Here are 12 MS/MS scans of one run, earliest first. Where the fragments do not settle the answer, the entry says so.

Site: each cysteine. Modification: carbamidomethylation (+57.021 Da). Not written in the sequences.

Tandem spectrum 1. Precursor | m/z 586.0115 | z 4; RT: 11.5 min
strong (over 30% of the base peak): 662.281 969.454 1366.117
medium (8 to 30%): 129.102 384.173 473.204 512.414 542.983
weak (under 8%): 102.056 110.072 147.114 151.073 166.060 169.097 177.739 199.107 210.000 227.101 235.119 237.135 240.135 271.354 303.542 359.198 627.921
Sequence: VHM[+15.9949]EVTSAM[+15.9949]PHEAQVPECEK
Match probability: 0.60
Could also be: nothing close
Explained peaks:
immonium E: 102.056
immonium H: 110.072
y_1-H2O: 129.102
y_1: 147.114
b_2: 237.135
b_3: 384.173
y_5: 662.281

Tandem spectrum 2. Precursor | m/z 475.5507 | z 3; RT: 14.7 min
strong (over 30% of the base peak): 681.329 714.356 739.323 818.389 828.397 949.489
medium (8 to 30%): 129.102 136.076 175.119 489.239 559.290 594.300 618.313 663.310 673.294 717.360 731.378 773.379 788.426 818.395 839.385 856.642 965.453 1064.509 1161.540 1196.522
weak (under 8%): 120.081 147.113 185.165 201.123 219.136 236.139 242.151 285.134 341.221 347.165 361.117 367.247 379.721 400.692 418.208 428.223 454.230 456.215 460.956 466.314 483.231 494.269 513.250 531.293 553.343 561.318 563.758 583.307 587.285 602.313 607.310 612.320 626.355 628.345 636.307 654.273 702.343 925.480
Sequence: VEACFHSSAFNR
Match probability: 0.99
Could also be: nothing close
Explained peaks:
immonium F: 120.081
y_1: 175.119
a_2: 201.123
internal EAC: 361.117
y_7-H2O^2: 400.692
y_8^2: 483.231
y_5: 594.300
y_11-H2O^2: 654.273
y_6-H2O: 663.310
y_6: 681.329
y_7: 818.389
y_8: 965.453
y_10: 1196.522

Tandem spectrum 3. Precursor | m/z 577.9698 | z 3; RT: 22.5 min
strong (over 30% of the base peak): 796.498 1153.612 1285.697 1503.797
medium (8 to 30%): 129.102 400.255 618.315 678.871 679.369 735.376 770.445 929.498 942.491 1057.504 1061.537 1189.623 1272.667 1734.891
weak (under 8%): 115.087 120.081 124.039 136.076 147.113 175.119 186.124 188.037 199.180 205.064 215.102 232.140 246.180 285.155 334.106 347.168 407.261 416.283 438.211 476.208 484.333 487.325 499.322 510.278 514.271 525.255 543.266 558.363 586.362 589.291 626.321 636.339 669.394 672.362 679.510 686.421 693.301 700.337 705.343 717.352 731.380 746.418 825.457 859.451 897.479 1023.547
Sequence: AAETAVKDEMQAAAVVK
Match probability: 0.90
Could also be: nothing close
Explained peaks:
a_2: 115.087
y_1-H2O: 129.102
y_1: 147.113
y_2: 246.180
y_4: 416.283
y_5: 487.325
y_6: 558.363
y_12-NH3^2: 636.339
y_7-NH3: 669.394
y_7: 686.421
y_10: 1061.537
y_11: 1189.623

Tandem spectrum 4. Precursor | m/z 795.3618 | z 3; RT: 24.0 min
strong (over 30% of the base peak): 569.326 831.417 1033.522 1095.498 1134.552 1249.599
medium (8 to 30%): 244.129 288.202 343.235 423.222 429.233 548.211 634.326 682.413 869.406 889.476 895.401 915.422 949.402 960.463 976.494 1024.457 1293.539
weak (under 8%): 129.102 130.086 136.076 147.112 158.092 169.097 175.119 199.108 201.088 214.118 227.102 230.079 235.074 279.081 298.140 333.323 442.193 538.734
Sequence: NASM[+15.9949]QVSDNLNVAEGENSTM[+15.9949]LK
Match probability: 0.60
Could also be: nothing close
Explained peaks:
y_1-H2O: 129.102
y_1-NH3: 130.086
y_1: 147.112
a_2: 158.092
y_3-CH4SO: 343.235
b_5: 548.211
y_8-CH4SO: 831.417
y_16^2: 869.406
y_9-CH4SO: 960.463
y_9: 1024.457
y_10: 1095.498

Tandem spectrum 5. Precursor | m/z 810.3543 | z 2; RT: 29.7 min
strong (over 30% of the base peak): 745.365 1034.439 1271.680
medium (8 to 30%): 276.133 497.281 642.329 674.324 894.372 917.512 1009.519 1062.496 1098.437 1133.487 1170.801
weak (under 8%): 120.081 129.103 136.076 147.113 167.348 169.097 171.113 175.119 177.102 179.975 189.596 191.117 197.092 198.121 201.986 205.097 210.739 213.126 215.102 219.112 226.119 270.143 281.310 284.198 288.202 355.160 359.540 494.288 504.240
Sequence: GFAFVGM[+15.9949]SSTDEAER
Match probability: 0.90
Could also be: nothing close
Explained peaks:
immonium F: 120.081
y_1: 175.119
a_2: 177.102
b_2: 205.097
b_3: 276.133
y_4: 504.240
y_8: 894.372
y_10-CH4SO: 1034.439
y_10: 1098.437

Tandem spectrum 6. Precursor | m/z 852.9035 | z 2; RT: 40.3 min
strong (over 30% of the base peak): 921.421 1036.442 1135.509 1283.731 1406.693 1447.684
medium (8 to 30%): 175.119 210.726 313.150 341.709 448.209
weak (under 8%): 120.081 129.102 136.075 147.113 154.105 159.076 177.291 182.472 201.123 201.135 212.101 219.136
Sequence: GVTPNTVDENMMQLR
Match probability: 0.90
Could also be: nothing close
Explained peaks:
a_2: 129.102
y_1: 175.119
internal VT: 201.123
internal PN: 212.101
internal TPN: 313.150
y_7: 921.421
y_8: 1036.442
y_9: 1135.509
y_12: 1447.684

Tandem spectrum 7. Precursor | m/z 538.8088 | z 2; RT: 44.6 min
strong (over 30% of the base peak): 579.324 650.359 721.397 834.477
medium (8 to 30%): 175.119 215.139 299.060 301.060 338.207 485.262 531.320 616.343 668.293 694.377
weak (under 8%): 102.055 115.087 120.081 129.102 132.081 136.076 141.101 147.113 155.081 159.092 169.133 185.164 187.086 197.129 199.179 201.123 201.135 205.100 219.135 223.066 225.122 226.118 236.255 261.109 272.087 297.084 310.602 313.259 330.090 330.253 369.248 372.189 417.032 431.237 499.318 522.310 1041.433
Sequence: ELLAAGFTVR
Match probability: 0.99
Could also be: nothing close
Explained peaks:
a_1: 102.055
immonium F: 120.081
y_1: 175.119
internal TV: 201.123
a_2: 215.139
b_2-H2O: 225.122
b_3-H2O: 338.207
internal LLAA: 369.248
y_5: 579.324
y_6: 650.359
y_7: 721.397
y_8: 834.477

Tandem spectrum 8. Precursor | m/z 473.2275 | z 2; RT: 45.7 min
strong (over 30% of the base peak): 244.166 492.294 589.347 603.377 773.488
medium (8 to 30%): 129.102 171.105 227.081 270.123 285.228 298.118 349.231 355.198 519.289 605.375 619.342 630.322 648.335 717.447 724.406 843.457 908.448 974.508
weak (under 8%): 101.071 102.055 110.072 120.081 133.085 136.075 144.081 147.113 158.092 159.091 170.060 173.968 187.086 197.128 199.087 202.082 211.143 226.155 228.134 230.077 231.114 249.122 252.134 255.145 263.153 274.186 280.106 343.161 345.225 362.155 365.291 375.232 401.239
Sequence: [-17.0265]-QWEFQPK
Match probability: 0.99
Could also be: nothing close
Explained peaks:
immonium Q: 101.071
immonium E: 102.055
immonium F: 120.081
y_1-H2O: 129.102
y_1: 147.113
immonium W: 159.091
y_2-H2O: 226.155
y_2: 244.166
a_2: 270.123
b_2-H2O: 280.106
b_2: 298.118
y_3-NH3: 355.198
y_4: 519.289
y_5-H2O: 630.322
y_5: 648.335

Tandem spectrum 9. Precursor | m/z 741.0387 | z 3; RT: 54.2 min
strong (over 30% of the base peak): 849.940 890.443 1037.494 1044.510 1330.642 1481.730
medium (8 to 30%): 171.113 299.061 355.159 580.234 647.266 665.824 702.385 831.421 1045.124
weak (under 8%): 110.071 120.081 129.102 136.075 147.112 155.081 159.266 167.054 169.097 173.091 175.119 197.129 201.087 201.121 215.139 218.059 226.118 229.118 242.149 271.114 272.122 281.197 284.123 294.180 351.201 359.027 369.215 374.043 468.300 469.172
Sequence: APGEPAPVTAPGHDEVFLGFGR
Match probability: 0.90
Could also be: nothing close
Explained peaks:
immonium H: 110.071
immonium F: 120.081
b_2: 169.097
y_1: 175.119
b_3: 226.118
internal PGE: 284.123
b_4: 355.159
y_12^2: 665.824
y_16^2: 849.940
y_12: 1330.642

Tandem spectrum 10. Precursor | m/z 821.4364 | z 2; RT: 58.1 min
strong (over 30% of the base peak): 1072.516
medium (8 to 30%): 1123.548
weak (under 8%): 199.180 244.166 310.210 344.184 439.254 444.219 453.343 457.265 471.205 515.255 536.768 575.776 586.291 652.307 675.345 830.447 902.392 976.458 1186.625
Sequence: LLTELPGFNAAAPGDR
Match probability: 0.90
Could also be: nothing close
Explained peaks:
a_2: 199.180
b_3-H2O: 310.210
internal LTE: 344.184
b_4-H2O: 439.254
y_4: 444.219
b_4: 457.265
y_5: 515.255
y_11^2: 536.768
y_6: 586.291
y_11: 1072.516

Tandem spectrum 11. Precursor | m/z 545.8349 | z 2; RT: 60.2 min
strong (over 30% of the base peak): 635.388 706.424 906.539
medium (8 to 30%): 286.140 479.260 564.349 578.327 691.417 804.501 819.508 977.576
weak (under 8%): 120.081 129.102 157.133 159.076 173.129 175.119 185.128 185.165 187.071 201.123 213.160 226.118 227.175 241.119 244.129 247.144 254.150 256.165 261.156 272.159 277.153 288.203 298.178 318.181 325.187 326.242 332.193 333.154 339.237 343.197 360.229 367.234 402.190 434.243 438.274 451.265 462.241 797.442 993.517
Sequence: LASLAALYIR
Match probability: 0.99
Could also be: nothing close
Explained peaks:
a_2: 157.133
internal AS: 159.076
internal SL-CO: 173.129
y_1: 175.119
b_2: 185.128
internal SL: 201.123
b_3-H2O: 254.150
internal LAA: 256.165
b_3: 272.159
internal LY: 277.153
y_2: 288.203
internal ASLA: 343.197
b_4-H2O: 367.234
y_3-NH3: 434.243
b_5-H2O: 438.274
y_3: 451.265
y_4: 564.349
y_5: 635.388
y_6: 706.424
y_7: 819.508
y_8: 906.539
y_9: 977.576

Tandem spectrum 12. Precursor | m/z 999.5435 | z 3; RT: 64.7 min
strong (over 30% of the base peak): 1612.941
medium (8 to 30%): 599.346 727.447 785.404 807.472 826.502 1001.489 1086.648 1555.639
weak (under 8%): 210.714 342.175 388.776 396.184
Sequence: INNQNGSAGNLTTVPTNTILFVKPNLGAK
Match probability: 0.60
Could also be: nothing close
Explained peaks:
b_3: 342.175
y_6: 599.346
y_7: 727.447
y_8: 826.502
y_10: 1086.648
y_15: 1612.941

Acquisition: The material is from Chlamydomonas reinhardtii. The study examines how UV-B exposure changes the proteome of the green alga Chlamydomonas reinhardtii, with attention to photoprotection and light-harvesting complex proteins. Cells were exposed to UV-B or kept under a UV-B-blocking filter, both under dim white light, for 16 h, in three biological replicates each. Conditions of this sample: material: cells, membrane-enriched pellet; treatment: control (UV-B blocked); time: 16 h; medium: High Salt Medium. Protein cleavage by trypsin. Instrument = Q Exactive HF.